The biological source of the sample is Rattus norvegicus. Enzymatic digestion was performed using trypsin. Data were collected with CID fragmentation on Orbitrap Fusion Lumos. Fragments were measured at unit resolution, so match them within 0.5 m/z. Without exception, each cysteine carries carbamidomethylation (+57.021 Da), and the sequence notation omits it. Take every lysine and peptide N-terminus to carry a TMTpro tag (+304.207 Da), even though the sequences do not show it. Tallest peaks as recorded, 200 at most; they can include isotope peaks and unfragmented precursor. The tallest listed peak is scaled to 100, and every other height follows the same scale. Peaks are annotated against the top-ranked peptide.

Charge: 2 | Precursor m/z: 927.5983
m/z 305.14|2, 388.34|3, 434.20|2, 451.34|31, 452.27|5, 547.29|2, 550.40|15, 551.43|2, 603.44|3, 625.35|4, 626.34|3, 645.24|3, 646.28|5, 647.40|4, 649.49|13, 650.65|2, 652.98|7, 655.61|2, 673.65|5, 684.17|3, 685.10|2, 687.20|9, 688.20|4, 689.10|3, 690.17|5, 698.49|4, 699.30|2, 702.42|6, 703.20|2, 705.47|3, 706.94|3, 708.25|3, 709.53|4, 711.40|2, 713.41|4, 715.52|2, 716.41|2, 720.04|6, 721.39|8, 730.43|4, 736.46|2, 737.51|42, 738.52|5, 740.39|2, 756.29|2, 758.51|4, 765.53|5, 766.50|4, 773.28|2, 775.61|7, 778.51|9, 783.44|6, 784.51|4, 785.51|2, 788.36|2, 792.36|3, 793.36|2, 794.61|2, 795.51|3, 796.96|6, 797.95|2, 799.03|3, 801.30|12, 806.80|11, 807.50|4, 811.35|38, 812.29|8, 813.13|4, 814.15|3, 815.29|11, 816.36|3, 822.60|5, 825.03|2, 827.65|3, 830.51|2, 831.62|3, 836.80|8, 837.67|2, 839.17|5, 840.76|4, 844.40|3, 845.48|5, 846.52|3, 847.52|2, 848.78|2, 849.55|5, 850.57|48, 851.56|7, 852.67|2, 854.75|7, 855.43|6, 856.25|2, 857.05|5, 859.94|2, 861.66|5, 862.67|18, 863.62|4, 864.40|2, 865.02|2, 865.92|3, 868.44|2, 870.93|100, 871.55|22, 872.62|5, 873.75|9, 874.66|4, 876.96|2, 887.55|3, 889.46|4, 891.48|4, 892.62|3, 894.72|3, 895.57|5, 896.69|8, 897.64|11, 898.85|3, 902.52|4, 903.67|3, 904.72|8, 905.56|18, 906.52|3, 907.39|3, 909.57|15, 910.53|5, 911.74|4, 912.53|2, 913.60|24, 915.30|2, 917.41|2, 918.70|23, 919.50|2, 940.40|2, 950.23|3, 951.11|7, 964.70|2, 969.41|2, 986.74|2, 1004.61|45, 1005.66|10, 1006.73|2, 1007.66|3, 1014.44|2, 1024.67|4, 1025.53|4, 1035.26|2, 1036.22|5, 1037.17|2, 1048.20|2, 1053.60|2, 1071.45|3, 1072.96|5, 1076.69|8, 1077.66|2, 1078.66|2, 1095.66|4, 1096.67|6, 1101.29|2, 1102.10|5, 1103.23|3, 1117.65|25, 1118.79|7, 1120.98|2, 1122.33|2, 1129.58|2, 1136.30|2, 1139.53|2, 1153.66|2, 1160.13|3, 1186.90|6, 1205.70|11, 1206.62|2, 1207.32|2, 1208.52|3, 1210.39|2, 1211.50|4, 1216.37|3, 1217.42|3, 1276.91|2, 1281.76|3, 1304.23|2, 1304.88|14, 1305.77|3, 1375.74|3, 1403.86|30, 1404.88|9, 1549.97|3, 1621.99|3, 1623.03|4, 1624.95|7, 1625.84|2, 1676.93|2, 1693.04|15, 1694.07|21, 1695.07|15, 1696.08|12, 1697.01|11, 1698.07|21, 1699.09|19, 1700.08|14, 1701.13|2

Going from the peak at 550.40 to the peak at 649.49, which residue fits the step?
Peak-to-peak difference 99.09; matches valine (V), residue mass 99.07.

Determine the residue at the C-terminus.
The residue is lysine (K).

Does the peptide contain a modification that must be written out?
No modifications to list.

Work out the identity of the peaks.
850.57  b2
1004.61  y6
737.51  b1
451.34  y1
1403.86  b7
1117.65  y7
918.70  p-H2O++
550.40  y2
1304.88  b6
649.49  y3
1205.70  b5
1005.66  y6 isotope
778.51  y4
1404.88  b7 isotope
1076.69  b4
851.56  b2 isotope
1118.79  y7 isotope
452.27  y1 isotope
738.52  b1 isotope
822.60  a2
709.53  a1
1305.77  b6 isotope
1206.62  b5 isotope
1077.66  b4 isotope
551.43  y2 isotope
650.65  y3 isotope

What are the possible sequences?
#1 KLPEEVVK (confidence 98%)

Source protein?
U5 small nuclear ribonucleoprotein 200 kDa helicase (Snrnp200, F1LNJ2), residues 1134 to 1141; it is shared, with other genes numbering 1.

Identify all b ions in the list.
b1, b2, b4, b5, b6 and b7.

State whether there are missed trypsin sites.
n = 1; after K1.